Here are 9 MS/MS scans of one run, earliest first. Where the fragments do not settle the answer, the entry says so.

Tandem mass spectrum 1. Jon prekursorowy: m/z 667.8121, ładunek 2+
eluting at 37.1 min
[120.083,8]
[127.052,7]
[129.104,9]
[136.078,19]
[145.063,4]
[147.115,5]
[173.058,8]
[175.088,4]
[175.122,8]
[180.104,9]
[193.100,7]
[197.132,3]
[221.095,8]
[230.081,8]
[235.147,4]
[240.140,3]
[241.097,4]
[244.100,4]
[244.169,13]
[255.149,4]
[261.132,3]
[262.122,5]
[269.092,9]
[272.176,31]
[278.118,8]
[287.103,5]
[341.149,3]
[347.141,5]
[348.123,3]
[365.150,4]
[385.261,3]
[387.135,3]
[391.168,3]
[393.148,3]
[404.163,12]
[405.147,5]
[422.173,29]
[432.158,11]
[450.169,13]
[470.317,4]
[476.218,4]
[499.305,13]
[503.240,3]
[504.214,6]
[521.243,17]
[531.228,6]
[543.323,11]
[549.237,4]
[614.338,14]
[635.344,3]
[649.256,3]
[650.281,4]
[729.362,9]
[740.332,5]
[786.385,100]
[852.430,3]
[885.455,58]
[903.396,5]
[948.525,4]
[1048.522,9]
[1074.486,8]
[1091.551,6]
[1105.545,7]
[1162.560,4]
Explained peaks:
- y1+ +K, 147.12
- y9+, 1074.49
- F immonium, 120.08
- Y immonium, 136.08
Best match: LM[Oxidation]SFDENTYAK, 60%; or another sequence or form, 40%

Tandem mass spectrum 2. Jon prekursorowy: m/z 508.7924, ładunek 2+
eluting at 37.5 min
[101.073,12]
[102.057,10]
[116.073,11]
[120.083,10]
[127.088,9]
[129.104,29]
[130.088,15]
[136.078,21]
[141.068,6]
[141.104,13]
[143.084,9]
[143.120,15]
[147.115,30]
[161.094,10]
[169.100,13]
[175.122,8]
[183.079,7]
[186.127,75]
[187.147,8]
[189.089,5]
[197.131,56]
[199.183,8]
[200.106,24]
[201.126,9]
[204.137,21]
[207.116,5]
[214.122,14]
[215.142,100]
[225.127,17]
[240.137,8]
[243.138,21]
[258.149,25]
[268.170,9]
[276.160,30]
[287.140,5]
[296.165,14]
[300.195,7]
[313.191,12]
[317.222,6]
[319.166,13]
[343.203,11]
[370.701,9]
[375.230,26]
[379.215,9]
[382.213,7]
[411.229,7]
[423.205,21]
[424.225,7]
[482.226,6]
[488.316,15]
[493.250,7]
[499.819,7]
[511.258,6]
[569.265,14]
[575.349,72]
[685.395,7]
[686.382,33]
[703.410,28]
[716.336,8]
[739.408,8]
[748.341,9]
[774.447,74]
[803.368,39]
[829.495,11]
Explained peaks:
- y1+ +K, 147.12
- y2+ +E, 276.16
- y3+ +V, 375.23
- y4+ +L, 488.32
- y5+ +S, 575.35
- y6+ +Q, 703.41
- y7+ +A, 774.45
- b2+ +EL, 243.14
- y1-H2O+, 129.10
- y1-NH3+, 130.09
- y2-H2O+, 258.15
- y6-H2O+, 685.40
- y6-NH3+, 686.38
- y6-H2O++, 343.20
- y7-NH3++, 379.22
- b2-H2O+, 225.13
- b3-H2O+, 296.17
- b4-H2O+, 424.23
- b5-H2O+, 511.26
- a1+, 102.06
- a2+, 215.14
- int(AQ), 200.11
- int(SL), 201.13
- int(AQS), 287.14
- int(SLV), 300.20
- int(LAQ), 313.19
- Q immonium, 101.07
Best match: ELAQSLVEK, 99%
Calculated monoisotopic mass: 1015.5550 Da; Precursor error: +15.0 ppm; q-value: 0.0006
Probably co-isolated: NVSFSYDGK (2+), giving y2+ 204.14, b2+ 214.12, y3+ 319.17, y5+ 569.27, y6+ 716.34, y7+ 803.37

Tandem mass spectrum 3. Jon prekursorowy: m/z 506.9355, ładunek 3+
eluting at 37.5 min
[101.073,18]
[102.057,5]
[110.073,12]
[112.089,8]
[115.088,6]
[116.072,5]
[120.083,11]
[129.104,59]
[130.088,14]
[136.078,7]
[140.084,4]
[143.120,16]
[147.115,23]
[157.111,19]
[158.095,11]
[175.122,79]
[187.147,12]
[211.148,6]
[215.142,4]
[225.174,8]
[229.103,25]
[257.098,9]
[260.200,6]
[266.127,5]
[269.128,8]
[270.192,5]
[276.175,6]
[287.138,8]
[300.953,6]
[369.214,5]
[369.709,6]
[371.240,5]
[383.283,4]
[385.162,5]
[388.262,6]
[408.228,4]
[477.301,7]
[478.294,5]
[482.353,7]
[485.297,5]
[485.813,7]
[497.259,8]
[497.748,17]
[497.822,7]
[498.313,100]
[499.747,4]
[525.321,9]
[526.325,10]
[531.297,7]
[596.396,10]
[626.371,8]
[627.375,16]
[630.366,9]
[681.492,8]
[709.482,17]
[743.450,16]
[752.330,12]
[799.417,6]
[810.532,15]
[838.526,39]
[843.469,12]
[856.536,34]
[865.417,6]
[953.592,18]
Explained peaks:
- y1+ +K, 147.12
- y3+ +FN, 408.23
- b2+ +FK, 276.18
- y1-NH3+, 130.09
- y9-NH3++, 499.75
- b3-H2O+, 371.24
- b9-H2O++, 497.75
- H immonium, 110.07
- F immonium, 120.08
Best match: FKIDQADGHVFNK, 85%; or another sequence or form, 15%
Calculated monoisotopic mass: 1517.7627 Da; Precursor error: +14.5 ppm; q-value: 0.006

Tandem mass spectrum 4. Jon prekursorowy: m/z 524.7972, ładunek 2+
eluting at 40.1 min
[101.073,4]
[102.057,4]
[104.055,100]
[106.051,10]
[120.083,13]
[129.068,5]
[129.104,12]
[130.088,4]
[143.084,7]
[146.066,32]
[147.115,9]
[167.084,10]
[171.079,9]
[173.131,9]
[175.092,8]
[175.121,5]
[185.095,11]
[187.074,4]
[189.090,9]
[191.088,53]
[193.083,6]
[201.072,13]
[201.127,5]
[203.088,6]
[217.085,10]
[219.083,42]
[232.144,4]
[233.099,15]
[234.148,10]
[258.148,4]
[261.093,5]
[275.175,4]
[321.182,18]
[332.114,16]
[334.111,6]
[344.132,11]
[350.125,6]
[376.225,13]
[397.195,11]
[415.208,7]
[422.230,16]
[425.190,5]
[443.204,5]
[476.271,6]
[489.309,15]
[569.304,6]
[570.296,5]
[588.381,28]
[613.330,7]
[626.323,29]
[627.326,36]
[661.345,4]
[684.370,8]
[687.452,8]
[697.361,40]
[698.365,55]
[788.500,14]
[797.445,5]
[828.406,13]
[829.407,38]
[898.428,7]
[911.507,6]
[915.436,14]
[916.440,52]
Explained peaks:
- y1+ +K, 147.12
- y2+ +Q, 275.18
- y3+ +T, 376.23
- y4+ +L, 489.31
- y5+ +V, 588.38
- y6+ +V, 687.45
- y7+ +T, 788.50
- b2+ +EM, 261.09
- y1-H2O+, 129.10
- y1-NH3+, 130.09
- y2-NH3+, 258.15
- b3-H2O+, 344.13
- b4-H2O+, 443.20
- a1+, 102.06
- a2+, 233.10
- Q immonium, 101.07
- M immonium, 104.06
Best match: EMTVVLTQK, 99%
Calculated monoisotopic mass: 1047.5634 Da; Precursor error: +15.6 ppm; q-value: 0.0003
Probably co-isolated: MSMAGFTSSK (2+), giving b2+ 219.08, y2+ 234.15, y3+ 321.18, b3+ 350.13, y4+ 422.23, y5+ 569.30, y6+ 626.32, y7+ 697.36, y8+ 828.41, y9+ 915.44

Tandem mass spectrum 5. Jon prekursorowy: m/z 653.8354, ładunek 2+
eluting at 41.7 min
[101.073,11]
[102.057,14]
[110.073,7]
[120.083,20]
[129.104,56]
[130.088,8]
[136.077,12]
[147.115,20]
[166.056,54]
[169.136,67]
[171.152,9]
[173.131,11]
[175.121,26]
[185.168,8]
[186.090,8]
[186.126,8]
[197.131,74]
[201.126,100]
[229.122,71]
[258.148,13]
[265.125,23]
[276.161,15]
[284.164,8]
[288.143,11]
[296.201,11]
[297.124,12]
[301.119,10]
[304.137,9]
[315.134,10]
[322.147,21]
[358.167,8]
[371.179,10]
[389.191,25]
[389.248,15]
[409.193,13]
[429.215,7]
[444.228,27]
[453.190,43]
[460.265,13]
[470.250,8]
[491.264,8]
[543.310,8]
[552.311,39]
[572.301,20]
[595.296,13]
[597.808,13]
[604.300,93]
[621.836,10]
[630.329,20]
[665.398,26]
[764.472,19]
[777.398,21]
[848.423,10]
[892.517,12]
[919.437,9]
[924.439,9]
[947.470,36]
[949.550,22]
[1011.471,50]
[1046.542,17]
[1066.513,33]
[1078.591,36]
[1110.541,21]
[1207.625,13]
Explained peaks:
- y1+ +R, 175.12
- y4+ +GPD, 444.23
- y6+ +SV, 630.33
- y7+ +F, 777.40
- y8+ +M[Oxidation], 924.44
- y9+ +S, 1011.47
- y10+ +V, 1110.54
- y11++ +P, 604.30
- b2+ +VP, 197.13
- b3+ +V, 296.20
- y9-CH4SO+, 947.47
- y10-CH4SO+, 1046.54
- y11-CH4SO++, 572.30
- y11-H2O++, 595.30
- a2+, 169.14
- p-CH4SO++, 621.84
- int(PVS), 284.16
- F immonium, 120.08
Best match: VPVSM[Oxidation]FSVGPDR, 99%
Calculated monoisotopic mass: 1305.6387 Da; Precursor error: +13.4 ppm; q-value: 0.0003
Probably co-isolated: VEEGQVIYIEK (2+), giving y1+ 147.12, b2+ 229.12, y2+ 276.16, b3+ 358.17, y3+ 389.25, y4+ 552.31, y5+ 665.40, y8+ 949.55, y9+ 1078.59

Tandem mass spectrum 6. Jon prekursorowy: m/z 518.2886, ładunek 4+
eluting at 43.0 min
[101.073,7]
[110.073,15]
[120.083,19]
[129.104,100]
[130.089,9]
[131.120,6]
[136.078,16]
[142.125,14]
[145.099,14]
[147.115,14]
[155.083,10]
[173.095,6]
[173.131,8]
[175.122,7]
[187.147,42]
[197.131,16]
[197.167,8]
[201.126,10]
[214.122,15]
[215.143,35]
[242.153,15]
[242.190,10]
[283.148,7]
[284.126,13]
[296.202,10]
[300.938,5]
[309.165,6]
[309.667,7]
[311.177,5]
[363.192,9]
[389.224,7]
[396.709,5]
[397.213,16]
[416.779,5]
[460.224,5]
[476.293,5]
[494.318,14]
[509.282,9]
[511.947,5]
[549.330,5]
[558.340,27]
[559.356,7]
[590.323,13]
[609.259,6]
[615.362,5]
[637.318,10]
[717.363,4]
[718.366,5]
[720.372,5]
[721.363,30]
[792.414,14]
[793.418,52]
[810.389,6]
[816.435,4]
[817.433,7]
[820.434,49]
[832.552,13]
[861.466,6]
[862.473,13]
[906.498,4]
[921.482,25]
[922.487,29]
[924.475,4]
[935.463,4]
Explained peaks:
- y1+ +K, 147.12
- y4+ +PLH, 494.32
- y7+ +PLK, 832.55
- y7++, 416.78
- y10++ +PGE, 558.34
- y11++ +N, 615.36
- b2+ +IQ, 242.15
- b3+ +F, 389.22
- y1-H2O+, 129.10
- y1-NH3+, 130.09
- y10-H2O++, 549.33
- Q immonium, 101.07
- H immonium, 110.07
- F immonium, 120.08
- Y immonium, 136.08
Best match: IQFYTSTNPGEPLKPLHK, 90%
Calculated monoisotopic mass: 2069.0946 Da; Precursor error: +14.8 ppm; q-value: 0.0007

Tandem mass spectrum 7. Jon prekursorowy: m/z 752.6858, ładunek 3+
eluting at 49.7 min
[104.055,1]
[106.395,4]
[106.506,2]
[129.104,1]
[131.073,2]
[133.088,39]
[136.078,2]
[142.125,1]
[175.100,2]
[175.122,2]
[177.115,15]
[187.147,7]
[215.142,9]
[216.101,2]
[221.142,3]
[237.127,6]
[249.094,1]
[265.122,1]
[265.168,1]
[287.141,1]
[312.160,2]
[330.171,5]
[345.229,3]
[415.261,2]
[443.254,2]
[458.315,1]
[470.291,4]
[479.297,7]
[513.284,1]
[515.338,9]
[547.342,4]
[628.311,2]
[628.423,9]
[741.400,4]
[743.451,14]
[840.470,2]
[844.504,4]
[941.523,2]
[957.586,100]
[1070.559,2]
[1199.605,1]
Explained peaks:
- y5+, 513.28
- y6+ +D, 628.31
- y7+ +L, 741.40
- y8+ +V, 840.47
- y9+ +T, 941.52
- y10+ +E, 1070.56
- y11+ +E, 1199.61
- b2+ +TY, 265.12
- y1-H2O+, 129.10
- a2+, 237.13
- M immonium, 104.06
- Y immonium, 136.08
Best match: TYM[Oxidation]TAAGVDMEETVLDTAGHK, 50%; or TYMTAAGVDM[Oxidation]EETVLDTAGHK, 40%

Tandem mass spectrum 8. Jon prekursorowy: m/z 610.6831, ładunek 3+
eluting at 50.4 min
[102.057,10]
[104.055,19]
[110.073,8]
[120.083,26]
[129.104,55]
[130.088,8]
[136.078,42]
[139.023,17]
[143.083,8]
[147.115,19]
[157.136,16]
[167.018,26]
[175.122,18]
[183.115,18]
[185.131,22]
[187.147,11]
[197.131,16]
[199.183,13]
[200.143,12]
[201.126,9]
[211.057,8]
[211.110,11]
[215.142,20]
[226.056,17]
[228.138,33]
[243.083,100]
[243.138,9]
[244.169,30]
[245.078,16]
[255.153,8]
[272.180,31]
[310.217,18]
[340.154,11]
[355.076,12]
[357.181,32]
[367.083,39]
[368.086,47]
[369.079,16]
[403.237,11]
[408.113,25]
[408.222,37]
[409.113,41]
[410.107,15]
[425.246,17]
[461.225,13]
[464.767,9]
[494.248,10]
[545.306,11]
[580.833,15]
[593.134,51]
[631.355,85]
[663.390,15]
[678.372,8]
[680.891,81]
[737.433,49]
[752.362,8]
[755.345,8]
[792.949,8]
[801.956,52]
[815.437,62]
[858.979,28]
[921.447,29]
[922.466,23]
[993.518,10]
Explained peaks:
- y1+ +R, 175.12
- y10++, 545.31
- y11++ +A, 580.83
- y12++ +T, 631.36
- y13++ +V, 680.89
- y14++ +L, 737.43
- y15++ +E, 801.96
- y16++ +N, 858.98
- b2+ +LN, 228.14
- b3+ +E, 357.18
- y15-H2O++, 792.95
- b2-NH3+, 211.11
- b3-NH3+, 340.15
- a2+, 200.14
- E immonium, 102.06
Best match: LNELVTALGASESTIRR, 99%
Calculated monoisotopic mass: 1829.0007 Da; Precursor error: +14.6 ppm; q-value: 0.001

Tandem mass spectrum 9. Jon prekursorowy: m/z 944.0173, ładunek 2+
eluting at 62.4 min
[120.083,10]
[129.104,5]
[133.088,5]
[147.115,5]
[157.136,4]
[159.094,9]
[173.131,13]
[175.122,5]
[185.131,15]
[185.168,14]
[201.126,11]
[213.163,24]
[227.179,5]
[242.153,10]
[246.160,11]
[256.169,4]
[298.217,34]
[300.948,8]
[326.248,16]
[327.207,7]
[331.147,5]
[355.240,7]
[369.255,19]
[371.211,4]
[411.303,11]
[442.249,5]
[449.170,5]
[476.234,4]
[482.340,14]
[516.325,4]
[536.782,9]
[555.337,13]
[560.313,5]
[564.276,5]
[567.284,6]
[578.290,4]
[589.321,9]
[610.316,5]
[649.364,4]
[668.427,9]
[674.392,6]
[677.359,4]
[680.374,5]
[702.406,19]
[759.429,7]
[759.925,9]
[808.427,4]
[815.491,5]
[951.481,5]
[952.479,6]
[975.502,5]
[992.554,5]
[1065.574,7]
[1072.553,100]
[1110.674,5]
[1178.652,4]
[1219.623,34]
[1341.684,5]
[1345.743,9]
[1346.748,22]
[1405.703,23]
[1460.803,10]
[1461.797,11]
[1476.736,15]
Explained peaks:
- y1+ +R, 175.12
- y7+, 702.41
- y10+ +GSE, 975.50
- y11+ +P, 1072.55
- y11++, 536.78
- y12+ +F, 1219.62
- y12++, 610.32
- y13+ +W, 1405.70
- y14+ +A, 1476.74
- b2+ +AI, 185.13
- b3+ +L, 298.22
- b4+ +I, 411.30
- b5+ +A, 482.34
- b6+ +W, 668.43
- b7+ +F, 815.49
- a2+, 157.14
- int(IL), 227.18
- int(IAW), 371.21
- F immonium, 120.08
- W immonium, 159.09
Best match: AILIAWFPGSEGANALTR, 90%
Calculated monoisotopic mass: 1886.0050 Da; Precursor error: +8.0 ppm; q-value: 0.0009

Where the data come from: Recorded for this sample: material: bacterial cells; medium: meat simulation medium; time: exponential growth phase. The proteins had been digested by trypsin. Which instrument and fragmentation? Q Exactive HF-X and HCD.